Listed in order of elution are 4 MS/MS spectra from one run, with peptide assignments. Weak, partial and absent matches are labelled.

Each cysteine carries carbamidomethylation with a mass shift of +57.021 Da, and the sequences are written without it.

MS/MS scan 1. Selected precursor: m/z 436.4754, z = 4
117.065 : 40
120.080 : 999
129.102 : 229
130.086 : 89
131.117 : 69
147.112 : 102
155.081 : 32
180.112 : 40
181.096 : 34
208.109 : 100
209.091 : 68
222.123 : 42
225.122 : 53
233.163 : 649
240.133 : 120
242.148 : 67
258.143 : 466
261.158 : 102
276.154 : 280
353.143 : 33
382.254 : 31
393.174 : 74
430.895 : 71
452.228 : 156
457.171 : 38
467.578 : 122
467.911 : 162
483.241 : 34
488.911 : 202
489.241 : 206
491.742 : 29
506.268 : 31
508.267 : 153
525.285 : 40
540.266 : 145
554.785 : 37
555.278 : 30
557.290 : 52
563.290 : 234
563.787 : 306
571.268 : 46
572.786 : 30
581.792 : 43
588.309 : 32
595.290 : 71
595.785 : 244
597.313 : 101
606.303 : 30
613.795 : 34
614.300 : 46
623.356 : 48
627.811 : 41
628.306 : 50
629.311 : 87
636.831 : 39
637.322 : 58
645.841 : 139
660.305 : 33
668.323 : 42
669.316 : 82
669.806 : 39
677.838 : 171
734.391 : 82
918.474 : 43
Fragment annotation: [(120.080, "F immonium"), (129.102, "y1-H2O+"), (130.086, "y1-NH3+"), (147.112, "y1+"), (155.081, "int. PG"), (233.163, "a2+"), (242.148, "int. LQ"), (258.143, "y2-H2O+"), (261.158, "b2+"), (276.154, "y2+"), (382.254, "int. PRK"), (452.228, "y12+++"), (457.171, "int. PPM(+15.99)D"), (525.285, "y9-CH4SO++"), (557.290, "y9++"), (571.268, "y5-CH4SO+"), (597.313, "y11-CH4SO++"), (623.356, "int. PGSPRK"), (629.311, "y11++"), (645.841, "y12-CH4SO++"), (668.323, "y6-CH4SO+"), (677.838, "y12++")]
ID: FLQPGSPRKPPM(+15.99)DEK - high

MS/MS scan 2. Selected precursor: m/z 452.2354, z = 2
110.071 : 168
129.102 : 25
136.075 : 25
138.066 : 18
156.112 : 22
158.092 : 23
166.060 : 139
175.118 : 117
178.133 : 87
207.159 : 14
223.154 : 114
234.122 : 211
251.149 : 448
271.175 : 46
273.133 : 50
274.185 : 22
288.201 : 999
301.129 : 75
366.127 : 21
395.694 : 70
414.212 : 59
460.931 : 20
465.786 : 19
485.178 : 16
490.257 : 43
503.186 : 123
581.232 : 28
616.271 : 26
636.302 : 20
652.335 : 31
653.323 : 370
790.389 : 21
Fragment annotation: [(110.071, "H immonium"), (136.075, "Y immonium"), (158.092, "y1-NH3+"), (175.118, "y1+"), (223.154, "a2+"), (251.149, "b2+"), (271.175, "y2-NH3+"), (273.133, "int. HY-CO"), (288.201, "y2+"), (301.129, "int. HY"), (366.127, "int. YSN(+0.98)"), (395.694, "y6++"), (414.212, "b3+"), (490.257, "y4+"), (503.186, "int. HYSN(+0.98)"), (616.271, "b5+"), (636.302, "y5-NH3+"), (653.323, "y5+")]
ID: LHYSN(+0.98)IR - very high
From protein: Glutathione S-transferase A2 (GSTA2, P09210)

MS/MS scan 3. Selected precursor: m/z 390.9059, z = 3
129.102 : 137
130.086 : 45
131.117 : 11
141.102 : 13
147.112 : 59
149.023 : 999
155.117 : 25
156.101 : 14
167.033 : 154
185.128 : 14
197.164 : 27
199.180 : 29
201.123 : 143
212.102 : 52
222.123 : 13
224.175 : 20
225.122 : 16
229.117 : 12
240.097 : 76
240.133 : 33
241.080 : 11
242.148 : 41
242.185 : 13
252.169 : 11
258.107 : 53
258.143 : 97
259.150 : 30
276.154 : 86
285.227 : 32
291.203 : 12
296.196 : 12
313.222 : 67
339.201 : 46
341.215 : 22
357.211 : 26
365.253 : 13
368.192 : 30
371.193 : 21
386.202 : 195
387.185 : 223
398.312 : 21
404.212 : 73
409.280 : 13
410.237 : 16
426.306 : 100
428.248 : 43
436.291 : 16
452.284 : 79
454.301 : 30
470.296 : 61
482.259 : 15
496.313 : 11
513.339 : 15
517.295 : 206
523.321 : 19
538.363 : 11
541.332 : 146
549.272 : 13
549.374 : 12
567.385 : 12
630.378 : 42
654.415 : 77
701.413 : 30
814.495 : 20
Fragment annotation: [(129.102, "y1-H2O+"), (130.086, "y1-NH3+"), (147.112, "y1+"), (258.143, "y2-H2O+"), (276.154, "y2+"), (410.237, "b4-H2O+"), (428.248, "b4+"), (482.259, "b5-NH3+"), (541.332, "y4-H2O+"), (654.415, "y5-H2O+")]
ID: DAKLALIK(+42.01)EK - very low; alternatively LDKLELQLAK - very low; alternatively (+42.01)-DAKLALIKEK - very low; alternatively (+42.01)-DAKIALIKEK - very low

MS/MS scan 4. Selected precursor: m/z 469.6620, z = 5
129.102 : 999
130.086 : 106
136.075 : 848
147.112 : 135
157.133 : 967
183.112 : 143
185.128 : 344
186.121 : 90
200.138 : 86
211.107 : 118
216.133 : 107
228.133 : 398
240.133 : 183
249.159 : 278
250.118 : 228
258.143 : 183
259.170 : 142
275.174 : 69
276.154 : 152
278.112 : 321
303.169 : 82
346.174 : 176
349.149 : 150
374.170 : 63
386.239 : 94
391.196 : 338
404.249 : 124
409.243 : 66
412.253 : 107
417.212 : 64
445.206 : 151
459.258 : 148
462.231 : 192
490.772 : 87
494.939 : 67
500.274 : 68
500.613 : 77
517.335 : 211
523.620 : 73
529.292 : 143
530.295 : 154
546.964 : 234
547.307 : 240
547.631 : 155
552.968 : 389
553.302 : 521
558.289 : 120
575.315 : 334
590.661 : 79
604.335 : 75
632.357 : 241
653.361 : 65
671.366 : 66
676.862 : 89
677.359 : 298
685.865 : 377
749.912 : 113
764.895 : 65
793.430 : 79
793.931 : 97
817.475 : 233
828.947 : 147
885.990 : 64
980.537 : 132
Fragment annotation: [(129.102, "y1-H2O+"), (130.086, "y1-NH3+"), (136.075, "Y immonium"), (147.112, "y1+"), (157.133, "a2+"), (185.128, "b2+"), (186.121, "int. GK"), (200.138, "int. LN-CO"), (216.133, "int. SK"), (228.133, "int. LN"), (250.118, "int. NY-CO"), (258.143, "y2-H2O+"), (259.170, "y4++"), (276.154, "y2+"), (278.112, "int. NY"), (386.239, "y3-H2O+"), (391.196, "int. LNY"), (404.249, "y3+"), (409.243, "y7++"), (412.253, "b4+"), (462.231, "int. NYIA"), (490.772, "y8++"), (500.274, "y12+++"), (517.335, "y4+"), (529.292, "y13+++"), (552.968, "y14+++"), (553.302, "y14+++ iso1"), (558.289, "b5-NH3+"), (575.315, "b5+"), (590.661, "y15+++"), (604.335, "y10++"), (632.357, "y5+"), (676.862, "y11-H2O++"), (677.359, "y11-NH3++"), (685.865, "y11++"), (749.912, "y12++"), (793.430, "y13++"), (793.931, "y13++ iso1"), (817.475, "y7+"), (828.947, "y14++"), (980.537, "y8+")]
ID: AILNYIASKYNLYGKDIKEK - very high
From protein: Glutathione S-transferase A2 (GSTA2, P09210)

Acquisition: The sample analysed here came from Homo sapiens. The protease used was trypsin. Spectra were acquired by HCD fragmentation.